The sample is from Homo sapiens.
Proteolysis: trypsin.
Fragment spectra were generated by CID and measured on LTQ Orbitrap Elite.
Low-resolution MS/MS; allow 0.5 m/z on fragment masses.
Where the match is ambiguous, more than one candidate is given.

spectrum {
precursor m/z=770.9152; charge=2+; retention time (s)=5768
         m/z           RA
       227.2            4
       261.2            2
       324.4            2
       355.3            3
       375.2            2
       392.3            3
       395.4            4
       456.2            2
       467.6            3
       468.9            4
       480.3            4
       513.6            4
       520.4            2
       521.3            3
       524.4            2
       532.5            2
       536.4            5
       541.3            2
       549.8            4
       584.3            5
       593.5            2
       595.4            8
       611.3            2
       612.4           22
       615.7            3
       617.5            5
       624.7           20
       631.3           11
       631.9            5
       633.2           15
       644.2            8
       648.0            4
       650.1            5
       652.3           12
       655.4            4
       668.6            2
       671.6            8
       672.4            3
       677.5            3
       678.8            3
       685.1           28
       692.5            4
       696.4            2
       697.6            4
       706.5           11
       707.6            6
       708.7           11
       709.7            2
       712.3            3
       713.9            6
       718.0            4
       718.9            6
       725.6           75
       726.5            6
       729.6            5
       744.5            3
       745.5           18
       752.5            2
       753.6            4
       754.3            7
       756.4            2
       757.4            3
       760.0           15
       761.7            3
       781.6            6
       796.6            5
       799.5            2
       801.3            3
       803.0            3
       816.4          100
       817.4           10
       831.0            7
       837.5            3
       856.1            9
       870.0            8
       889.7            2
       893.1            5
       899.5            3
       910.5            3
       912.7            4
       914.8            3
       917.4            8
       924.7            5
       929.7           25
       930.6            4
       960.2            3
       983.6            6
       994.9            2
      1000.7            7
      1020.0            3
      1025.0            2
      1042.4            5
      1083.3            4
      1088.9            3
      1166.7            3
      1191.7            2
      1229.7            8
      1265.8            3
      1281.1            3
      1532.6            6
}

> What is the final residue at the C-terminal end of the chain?
The residue is leucine or isoleucine (L/I).

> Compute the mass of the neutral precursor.
1539.816 Da, i.e. (m/z − 1.00728) × 2.

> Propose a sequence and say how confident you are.
VEQIAAIAQELNEL, probability 99%

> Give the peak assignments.
816.4 y7 | 725.6 b7 | 929.7 y8 | 612.4 b6 | 745.5 y6 | 817.4 y7 M+1 | 595.4 b6-NH3 | 1000.7 y9 | 983.6 y9-NH3 | 726.5 b7 M+1 | 617.5 y5 | 796.6 b8 | 924.7 b9 | 930.6 y8 M+1 | 541.3 b5 | 799.5 y7-NH3 | 524.4 b5-NH3 | 261.2 y2 | 375.2 y3

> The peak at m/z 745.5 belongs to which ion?
m/z 745.5 is due to y6, that is, the last 6 residues (QELNEL), charge 1+.

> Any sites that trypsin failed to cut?
No site was missed.

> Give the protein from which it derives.
Alpha-actinin-1 (ACTN1, P12814), residues 451 to 464; number of other genes with the same peptide: 2.

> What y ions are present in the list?
y2, y3, y5, y6, y7, y8 and y9.